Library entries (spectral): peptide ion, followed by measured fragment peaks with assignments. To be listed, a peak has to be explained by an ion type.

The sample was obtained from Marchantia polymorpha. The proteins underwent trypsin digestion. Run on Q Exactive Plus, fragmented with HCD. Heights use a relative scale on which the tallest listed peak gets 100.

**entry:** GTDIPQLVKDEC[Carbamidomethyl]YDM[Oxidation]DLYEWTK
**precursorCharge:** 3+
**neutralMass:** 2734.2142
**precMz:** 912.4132
Peak m/z;height;label
129.102;17;y1-H2O
136.075;31;imm(Y)
141.065;22;b2-H2O
147.112;23;y1
159.077;11;b2
226.117;33;int(PQ)
248.159;18;y2
249.159;24;int(LY-CO)
256.092;92;b3-H2O
274.102;93;b3
277.153;12;int(LY)
339.201;31;int(IPQ)
359.191;57;a4
387.186;23;b4
434.238;23;y3
438.270;21;int(PQLV)
563.280;19;y4
726.344;20;y5
839.428;15;y6
1005.927;13;y15^2+
1062.473;14;y16^2+
1101.494;14;y8
1143.021;38;y18-CH4SO^2+
1166.021;11;y18-H2O^2+
1175.020;100;y18^2+
ID confidence: firm